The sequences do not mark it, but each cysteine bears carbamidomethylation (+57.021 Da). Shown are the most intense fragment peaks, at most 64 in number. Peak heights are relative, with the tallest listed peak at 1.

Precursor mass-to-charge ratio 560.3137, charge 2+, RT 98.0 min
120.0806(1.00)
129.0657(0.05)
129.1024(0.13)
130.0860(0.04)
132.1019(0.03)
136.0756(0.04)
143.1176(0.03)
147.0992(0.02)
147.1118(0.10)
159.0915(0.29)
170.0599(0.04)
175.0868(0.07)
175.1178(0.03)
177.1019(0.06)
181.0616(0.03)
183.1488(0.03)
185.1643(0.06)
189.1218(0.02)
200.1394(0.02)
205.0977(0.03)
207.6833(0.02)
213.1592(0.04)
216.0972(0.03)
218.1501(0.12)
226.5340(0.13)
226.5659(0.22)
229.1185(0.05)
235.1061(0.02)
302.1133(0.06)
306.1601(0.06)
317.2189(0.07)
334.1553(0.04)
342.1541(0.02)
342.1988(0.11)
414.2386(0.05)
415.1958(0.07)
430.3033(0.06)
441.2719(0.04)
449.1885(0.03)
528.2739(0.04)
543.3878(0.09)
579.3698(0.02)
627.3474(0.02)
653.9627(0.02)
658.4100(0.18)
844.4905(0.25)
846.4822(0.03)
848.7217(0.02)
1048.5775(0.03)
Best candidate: AGFWDILVAK, probability 99%
Modifications: none | Calculated mass: 1118.6124 Da | Bond coverage: 9 of 9 | From protein: Fibronectin type-III domain-containing protein (Ferpe_1845, H9UEF3) | Neutral mass: 1118.613 Da | Peptide ends: one end was not made by the enzyme
Labelled peaks:
- 120.0806: F immonium
- 129.0657: b2
- 129.1024: y1-H2O
- 130.0860: y1-NH3
- 147.1118: y1
- 159.0915: W immonium
- 177.1019: GF-CO internal
- 185.1643: LV-CO internal
- 200.1394: y2-H2O
- 205.0977: GF internal
- 213.1592: LV internal
- 218.1501: y2
- 229.1185: DI internal
- 302.1133: WD internal
- 306.1601: FW-CO internal
- 317.2189: y3
- 334.1553: FW internal
- 414.2386: y7-NH3 2+
- 415.1958: WDI internal
- 430.3033: y4
- 441.2719: DILV internal
- 543.3878: y5
- 658.4100: y6
- 844.4905: y7
- 1048.5775: y9

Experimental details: The sample is from Fervidobacterium pennivorans DSM 9078. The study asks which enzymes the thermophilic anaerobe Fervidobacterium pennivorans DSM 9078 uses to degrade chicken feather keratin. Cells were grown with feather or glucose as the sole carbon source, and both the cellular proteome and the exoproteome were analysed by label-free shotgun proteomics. Sample conditions: strain: DSM 9078; genome: CP003260. Proteins were proteolysed with trypsin. Tandem mass spectra were obtained on Orbitrap Exploris 480.